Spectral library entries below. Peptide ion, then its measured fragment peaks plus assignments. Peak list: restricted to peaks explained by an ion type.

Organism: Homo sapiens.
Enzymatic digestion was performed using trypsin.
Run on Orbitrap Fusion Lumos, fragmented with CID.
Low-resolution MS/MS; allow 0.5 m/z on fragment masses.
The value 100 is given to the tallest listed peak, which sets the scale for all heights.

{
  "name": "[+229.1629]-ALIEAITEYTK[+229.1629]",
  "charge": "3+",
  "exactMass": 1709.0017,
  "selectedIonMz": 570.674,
  "moz": [376.31, 377.30, 421.13, 435.96, 471.56, 477.38, 478.36, 526.84, 527.44, 564.92, 617.32, 622.45, 640.43, 641.38, 667.87, 727.55, 840.55, 841.57],
  "h": [100, 30, 43, 15, 33, 58, 21, 71, 78, 84, 33, 21, 54, 23, 57, 15, 20, 14],
  "annotation": ["y_1", "y_1+i", "b_6^2", "y_5^2", "b_7^2", "y_2", "y_2+i", "b_8-H2O^2", "b_3", "precursor-H2O^3", "b_9^2", "y_3-H2O", "y_3", "y_3+i", "b_10^2", "b_5", "b_6", "b_6+i"]
}
Probability: 99%